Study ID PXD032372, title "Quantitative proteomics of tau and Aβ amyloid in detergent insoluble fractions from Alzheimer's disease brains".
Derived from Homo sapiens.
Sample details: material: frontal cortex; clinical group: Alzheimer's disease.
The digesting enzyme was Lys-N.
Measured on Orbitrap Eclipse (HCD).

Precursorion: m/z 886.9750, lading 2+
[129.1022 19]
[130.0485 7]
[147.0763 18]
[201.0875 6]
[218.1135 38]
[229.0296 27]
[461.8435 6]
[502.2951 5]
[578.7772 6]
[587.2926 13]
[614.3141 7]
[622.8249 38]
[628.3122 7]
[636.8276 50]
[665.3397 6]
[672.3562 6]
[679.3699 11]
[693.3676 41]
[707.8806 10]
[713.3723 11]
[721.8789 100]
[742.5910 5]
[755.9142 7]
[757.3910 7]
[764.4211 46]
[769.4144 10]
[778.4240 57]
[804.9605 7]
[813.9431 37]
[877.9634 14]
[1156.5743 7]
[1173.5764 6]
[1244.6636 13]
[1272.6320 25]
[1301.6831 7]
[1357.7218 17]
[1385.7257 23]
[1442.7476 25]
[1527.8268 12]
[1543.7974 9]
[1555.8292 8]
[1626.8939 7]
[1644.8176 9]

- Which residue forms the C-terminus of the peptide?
  Glutamine (Q).

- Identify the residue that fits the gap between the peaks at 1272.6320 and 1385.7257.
  Gap of 113.0937 observed, consistent with residue mass 113.0841 for leucine or isoleucine (L/I).

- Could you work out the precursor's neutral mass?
  That works out to 1771.935 Da: (m/z − 1.00728) × 2.

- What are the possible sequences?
  1. KTGNAGSRLAC(cam)GVIGIAQ, 99%

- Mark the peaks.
  130.0485 [y1-NH3]; 147.0763 [y1]; 201.0875 [y2-NH3]; 218.1135 [y2]; 578.7772 [b12-NH3^2+]; 587.2926 [b12^2+]; 628.3122 [b13-NH3^2+]; 636.8276 [b13^2+]; 693.3676 [b14^2+]; 713.3723 [b15-NH3^2+]; 721.8789 [b15^2+]; 769.4144 [b16-H2O^2+]; 778.4240 [b16^2+]; 813.9431 [b17^2+]; 877.9634 [precursor-H2O^2+]; 1173.5764 [b12]; 1244.6636 [y12]; 1272.6320 [b13]; 1301.6831 [y13]; 1385.7257 [b14]; 1442.7476 [b15]; 1543.7974 [y16]; 1555.8292 [b16]; 1626.8939 [b17]

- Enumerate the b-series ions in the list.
  b12, b13, b14, b15, b16 and b17.